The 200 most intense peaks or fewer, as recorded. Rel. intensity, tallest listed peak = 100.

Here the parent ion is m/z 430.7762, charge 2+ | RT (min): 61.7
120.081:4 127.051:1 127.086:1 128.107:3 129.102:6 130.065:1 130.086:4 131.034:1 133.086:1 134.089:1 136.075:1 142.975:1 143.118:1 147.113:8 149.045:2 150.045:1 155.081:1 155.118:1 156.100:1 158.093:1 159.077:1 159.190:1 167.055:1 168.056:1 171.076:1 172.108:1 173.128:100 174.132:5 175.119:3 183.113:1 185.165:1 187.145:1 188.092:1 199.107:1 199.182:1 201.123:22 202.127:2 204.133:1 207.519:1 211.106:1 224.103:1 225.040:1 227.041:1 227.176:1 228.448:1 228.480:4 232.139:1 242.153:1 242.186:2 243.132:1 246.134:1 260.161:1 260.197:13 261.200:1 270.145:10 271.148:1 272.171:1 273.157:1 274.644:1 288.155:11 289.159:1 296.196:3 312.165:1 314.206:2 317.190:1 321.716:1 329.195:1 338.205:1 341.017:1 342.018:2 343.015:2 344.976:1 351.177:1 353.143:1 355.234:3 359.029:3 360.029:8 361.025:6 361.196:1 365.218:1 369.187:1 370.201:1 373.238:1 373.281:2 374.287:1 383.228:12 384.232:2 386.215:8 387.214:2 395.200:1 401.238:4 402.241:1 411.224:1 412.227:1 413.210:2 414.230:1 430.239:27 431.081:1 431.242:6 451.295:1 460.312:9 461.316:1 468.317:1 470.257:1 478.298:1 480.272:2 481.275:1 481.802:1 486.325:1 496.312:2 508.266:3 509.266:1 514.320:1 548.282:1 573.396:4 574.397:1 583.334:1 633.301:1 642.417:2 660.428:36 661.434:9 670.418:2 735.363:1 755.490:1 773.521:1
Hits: {"SLSLSILK": "99%"}
Chemical formula: C39H73N9O12 | Backbone bonds with an ion: 6 of 7 | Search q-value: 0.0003 | From protein: Nucleolar MIF4G domain-containing protein 1 (NOM1, Q5C9Z4) | Location: 759-766 | Neutral mass: 859.538 Da | Stretches of unproven order: S1-L2
Peaks accounted for:
m/z 147.113: y1
m/z 260.197: y2
m/z 373.281: y3
m/z 460.312: y4
m/z 573.396: y5
m/z 660.428: y6
m/z 201.123: b2
m/z 288.155: b3
m/z 401.238: b4
m/z 129.102: y1-18
m/z 130.086: y1-17
m/z 242.186: y2-18
m/z 642.417: y6-18
m/z 321.716: y6-18^2+
m/z 183.113: b2-18
m/z 270.145: b3-18
m/z 383.228: b4-18
m/z 470.257: b5-18
m/z 173.128: a2
m/z 260.161: a3
m/z 199.182: internal IL-28
m/z 227.176: internal IL
m/z 296.196: internal LSL-18
m/z 314.206: internal LSL
m/z 174.132: a2 isotope
m/z 202.127: b2 isotope
m/z 261.200: y2 isotope
m/z 271.148: b3-18 isotope
m/z 289.159: b3 isotope
m/z 374.287: y3 isotope
m/z 384.232: b4-18 isotope
m/z 402.241: b4 isotope
m/z 461.316: y4 isotope
m/z 574.397: y5 isotope
m/z 661.434: y6 isotope

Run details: Species: Homo sapiens. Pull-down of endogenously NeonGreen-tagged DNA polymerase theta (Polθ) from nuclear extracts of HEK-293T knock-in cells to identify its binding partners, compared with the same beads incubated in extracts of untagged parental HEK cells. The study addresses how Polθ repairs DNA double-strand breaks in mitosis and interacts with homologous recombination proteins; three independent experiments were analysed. Experimental condition: strain: HEK-293T; material: nuclear extract; extract: mNeonGreen-Trap immunoprecipitation. The proteins had been digested by trypsin. For these measurements the instrument was Orbitrap Exploris 480 and fragmentation was done by HCD.